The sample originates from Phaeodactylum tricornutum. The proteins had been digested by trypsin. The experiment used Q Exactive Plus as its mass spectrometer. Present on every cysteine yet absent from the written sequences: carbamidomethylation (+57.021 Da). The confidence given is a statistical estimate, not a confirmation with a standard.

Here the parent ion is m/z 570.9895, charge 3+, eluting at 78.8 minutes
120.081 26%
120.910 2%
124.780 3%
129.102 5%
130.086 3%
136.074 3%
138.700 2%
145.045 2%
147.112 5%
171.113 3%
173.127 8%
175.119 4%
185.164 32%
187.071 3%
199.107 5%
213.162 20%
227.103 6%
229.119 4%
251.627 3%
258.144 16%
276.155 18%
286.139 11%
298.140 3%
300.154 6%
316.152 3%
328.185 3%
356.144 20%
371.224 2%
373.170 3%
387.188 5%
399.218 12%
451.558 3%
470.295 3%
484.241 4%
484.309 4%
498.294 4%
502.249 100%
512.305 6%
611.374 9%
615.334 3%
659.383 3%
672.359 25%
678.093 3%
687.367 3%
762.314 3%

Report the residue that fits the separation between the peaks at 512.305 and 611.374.
Observed 99.069, residue mass 99.068, matched to valine (V).

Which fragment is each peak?
147.11 y(1) +K; 276.16 y(2) +E; 502.25 y(4) +PE; 251.63 y(4)++; 615.33 y(5) +I; 672.36 y(6) +G; 213.16 b(2) +LV; 512.31 b(5) +IGE; 611.37 b(6) +V; 129.10 y(1)-H2O; 130.09 y(1)-NH3; 258.14 y(2)-H2O; 387.19 y(3)-H2O; 484.24 y(4)-H2O; 185.16 a(2); 484.31 a(5); 171.11 int. IG; 187.07 int. GE; 199.11 int. PE-CO; 227.10 int. PE; 229.12 int. EV; 286.14 int. GEV; 298.14 int. LDS-H2O; 300.15 int. IGE; 316.15 int. LDS; 328.19 int. VLD; 356.14 int. PEE; 373.17 int. DSLG

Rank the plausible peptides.
1) LVIGEVLDSLGIPEEK (secure)

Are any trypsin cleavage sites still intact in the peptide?
No missed cleavages.

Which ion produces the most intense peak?
m/z 502.249 is identified as y(4), representing the last 4 residues (PEEK), charge 1+.